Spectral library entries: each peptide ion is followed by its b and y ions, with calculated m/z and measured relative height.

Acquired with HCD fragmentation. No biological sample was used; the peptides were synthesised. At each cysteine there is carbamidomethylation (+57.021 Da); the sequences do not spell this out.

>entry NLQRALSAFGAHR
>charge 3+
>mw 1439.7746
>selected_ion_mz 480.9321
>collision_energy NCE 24
175.119 [7] y1
192.111 [2] y3²⁺
220.622 [10] y4²⁺
228.134 [13] b2
256.651 [4] b4²⁺
292.169 [17] b5²⁺
294.156 [48] y5²⁺
312.178 [7] y2
329.675 [15] y6²⁺
348.711 [9] b6²⁺
356.193 [4] b3
373.191 [19] y7²⁺
383.215 [25] y3
392.227 [16] b7²⁺
427.746 [7] b8²⁺
440.236 [100] y4
501.280 [4] b9²⁺
512.294 [1] b4
529.791 [4] b10²⁺
543.302 [13] y10²⁺
583.331 [23] b5
587.305 [64] y5
607.331 [95] y11²⁺
633.839 [2] b12²⁺
658.342 [25] y6
663.873 [13] y12²⁺
696.415 [19] b6
745.374 [38] y7
783.447 [18] b7
854.484 [46] b8
858.458 [1] y8
1001.553 [5] b9

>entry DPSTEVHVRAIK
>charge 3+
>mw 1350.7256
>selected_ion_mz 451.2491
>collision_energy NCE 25
147.113 [3] y1
213.087 [15] b2
300.119 [6] b3
362.235 [5] y6²⁺
411.769 [12] y7²⁺
476.290 [10] y8²⁺
487.335 [2] y4
526.814 [26] y9²⁺
546.775 [2] b10²⁺
570.330 [100] y10²⁺
586.404 [3] y5
618.857 [8] y11²⁺
723.462 [3] y6
822.531 [1] y7

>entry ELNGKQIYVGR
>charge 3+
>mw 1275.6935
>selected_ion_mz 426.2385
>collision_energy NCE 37
175.119 [48] y1
232.140 [41] y2
243.134 [3] b2
247.640 [1] y4²⁺
331.209 [77] y3
432.259 [1] y7²⁺
460.769 [3] y8²⁺
494.272 [100] y4
517.791 [2] y9²⁺
523.287 [1] b9²⁺
607.356 [43] y5
670.352 [5] b6
735.415 [39] y6
863.510 [2] y7
920.531 [2] y8

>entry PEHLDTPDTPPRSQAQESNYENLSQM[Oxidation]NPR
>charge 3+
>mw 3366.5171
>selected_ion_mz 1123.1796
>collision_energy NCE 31
175.119 [3] y1
227.103 [4] b2
272.172 [12] y2
364.162 [71] b3
386.215 [6] y3
477.246 [31] b4
533.250 [4] y4
592.273 [54] b5
661.309 [4] y5
693.320 [34] b6
748.341 [8] y6
861.425 [7] y7
905.400 [21] b8
950.445 [4] b17²⁺
975.468 [11] y8
1006.448 [9] b9
1104.510 [6] y9
1181.546 [31] y20²⁺
1200.553 [100] b11
1232.069 [62] y21²⁺
1289.583 [6] y22²⁺
1338.109 [42] y23²⁺
1356.654 [31] b12
1388.633 [29] y24²⁺
1446.147 [27] y25²⁺
1468.649 [6] y12
1502.689 [12] y26²⁺

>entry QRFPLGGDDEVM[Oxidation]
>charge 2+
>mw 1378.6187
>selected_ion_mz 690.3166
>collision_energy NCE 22
166.053 [100] y1
265.122 [42] y2
285.167 [13] b2
394.164 [3] y3
432.235 [17] b3
493.738 [2] b9²⁺
509.191 [5] y4
529.288 [2] b4
558.259 [36] b10²⁺
607.794 [38] b11²⁺
624.218 [3] y5
642.372 [28] b5
699.394 [9] b6
738.261 [28] y7
756.415 [4] b7
851.345 [3] y8
871.442 [9] b8
948.398 [21] y9
986.469 [9] b9
1095.466 [14] y10
1115.512 [45] b10
1214.580 [72] b11

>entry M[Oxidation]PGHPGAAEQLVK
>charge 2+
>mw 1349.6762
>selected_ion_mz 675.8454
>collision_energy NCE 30
147.113 [22] y1
245.095 [5] b2
246.181 [14] y2
302.117 [6] b3
359.265 [5] y3
439.176 [35] b4
496.716 [38] b10²⁺
525.291 [7] y10²⁺
553.258 [17] b11²⁺
553.801 [5] y11²⁺
602.328 [7] y12²⁺
864.367 [6] b9
912.515 [100] y9
992.425 [14] b10
1049.574 [4] y10
1105.510 [12] b11
1106.595 [6] y11
1204.578 [8] b12

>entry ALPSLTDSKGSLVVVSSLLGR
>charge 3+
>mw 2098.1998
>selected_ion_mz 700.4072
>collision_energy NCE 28
175.119 [5] y1
185.128 [18] b2
232.140 [20] y2
282.181 [3] b3
316.690 [3] y6²⁺
345.224 [17] y3
366.224 [7] y7²⁺
369.213 [3] b4
415.758 [4] y8²⁺
458.309 [16] y4
465.293 [1] y9²⁺
482.297 [5] b5
545.341 [34] y5
583.345 [1] b6
585.822 [8] b12²⁺
632.373 [100] y6
635.356 [14] b13²⁺
684.890 [11] b14²⁺
701.425 [5] y14²⁺
731.441 [87] y7
734.424 [7] b15²⁺
758.938 [9] y15²⁺
777.940 [4] b16²⁺
809.462 [29] y16²⁺
821.457 [3] b17²⁺
830.509 [62] y8
866.004 [24] y17²⁺
909.520 [28] y18²⁺
929.578 [12] y9
958.047 [91] y19²⁺
1042.662 [3] y10
1057.552 [4] b11
1129.694 [3] y11
1170.636 [9] b12
1186.715 [5] y12
1269.705 [8] b13
1368.773 [4] b14

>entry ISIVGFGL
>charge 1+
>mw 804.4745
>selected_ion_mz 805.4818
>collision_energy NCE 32
132.102 [7] y1
189.123 [55] y2
201.123 [97] b2
314.207 [100] b3
336.192 [59] y3
393.213 [34] y4
413.276 [28] b4
470.297 [14] b5
492.282 [72] y5
605.366 [10] y6
617.366 [10] b6
674.387 [10] b7

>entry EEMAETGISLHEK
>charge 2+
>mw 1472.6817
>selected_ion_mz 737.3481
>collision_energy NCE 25
147.113 [9] y1
259.092 [56] b2
276.155 [13] y2
390.133 [27] b3
413.214 [23] y3
461.170 [17] b4
507.267 [3] y9²⁺
526.298 [10] y4
542.785 [11] y10²⁺
590.213 [15] b5
608.306 [58] y11²⁺
613.330 [51] y5
672.827 [12] y12²⁺
691.260 [8] b6
726.414 [14] y6
748.282 [2] b7
783.436 [73] y7
861.366 [10] b8
884.484 [100] y8
1013.526 [73] y9
1084.563 [56] y10
1198.541 [8] b11
1215.604 [30] y11

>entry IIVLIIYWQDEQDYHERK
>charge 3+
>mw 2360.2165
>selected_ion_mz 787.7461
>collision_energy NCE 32
147.113 [22] y1
227.175 [100] b2
303.214 [6] y2
326.244 [80] b3
432.257 [10] y3
439.328 [38] b4
552.412 [12] b5
569.315 [13] y4
732.379 [20] y5
767.339 [41] y11²⁺
848.871 [52] y12²⁺
905.413 [43] y13²⁺
961.955 [33] y14²⁺
975.464 [6] y7
1018.497 [31] y15²⁺
1068.031 [37] y16²⁺
1104.507 [11] y8
1124.573 [5] y17²⁺
1219.534 [14] y9
1347.592 [11] y10
1533.672 [6] y11